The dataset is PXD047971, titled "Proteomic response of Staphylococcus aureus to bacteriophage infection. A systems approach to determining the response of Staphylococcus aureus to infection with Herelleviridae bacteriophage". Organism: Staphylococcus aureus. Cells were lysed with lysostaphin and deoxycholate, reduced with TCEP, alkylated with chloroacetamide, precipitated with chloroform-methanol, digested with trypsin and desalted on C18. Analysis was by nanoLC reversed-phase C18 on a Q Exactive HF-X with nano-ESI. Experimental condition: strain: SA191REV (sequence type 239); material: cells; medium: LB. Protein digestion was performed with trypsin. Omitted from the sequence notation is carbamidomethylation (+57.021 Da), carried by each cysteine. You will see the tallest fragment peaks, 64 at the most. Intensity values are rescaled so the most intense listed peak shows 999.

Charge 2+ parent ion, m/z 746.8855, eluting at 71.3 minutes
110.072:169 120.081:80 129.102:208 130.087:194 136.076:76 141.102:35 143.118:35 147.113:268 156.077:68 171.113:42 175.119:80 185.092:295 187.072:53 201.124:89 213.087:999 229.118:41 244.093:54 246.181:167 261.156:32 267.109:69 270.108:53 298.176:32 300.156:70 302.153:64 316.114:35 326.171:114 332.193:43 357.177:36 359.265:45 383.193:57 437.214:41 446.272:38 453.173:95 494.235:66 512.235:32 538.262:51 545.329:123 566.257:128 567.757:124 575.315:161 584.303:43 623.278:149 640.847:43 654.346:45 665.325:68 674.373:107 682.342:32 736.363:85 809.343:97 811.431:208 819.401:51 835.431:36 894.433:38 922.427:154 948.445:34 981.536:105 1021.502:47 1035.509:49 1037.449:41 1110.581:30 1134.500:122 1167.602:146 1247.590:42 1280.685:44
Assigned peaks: {"y1": 147.113, "y2": 246.181, "y3": 359.265, "y5": 545.329, "y6": 674.373, "y7": 811.431, "y9": 981.536, "y10": 1110.581, "y11": 1167.602, "y11++": 584.303, "y12": 1280.685, "y12++": 640.847, "b2": 213.087, "b3": 326.171, "b4": 383.193, "b5": 512.235, "b7": 682.342, "b8": 819.401, "b9": 948.445, "b11": 1134.500, "b11++": 567.757, "b12": 1247.590, "y1-H2O": 129.102, "y1-NH3": 130.087, "b10-H2O++": 494.235, "a2": 185.092, "a3": 298.176, "a7": 654.346, "int IG-CO": 143.118, "int IG": 171.113, "int GE": 187.072, "int DI-CO": 201.124, "int DI": 229.118, "int GEG": 244.093, "int HE": 267.109, "int IGE": 300.156, "int EGE": 316.114, "int IGEG": 357.177, "int EGIH": 437.214, "int HEGE": 453.173, "imm. H": 110.072}
Likeliest peptide: PDIGEGIHEGEIVK [0.99]
Modified residues: none
Error: -0.3 ppm
Matched intensity: 73%
Backbone bonds with an ion: 10 of 13
Cleavage: one end was not made by the enzyme
Order not fixed by the main ion series: P1-D2, G6-I7, G10-E11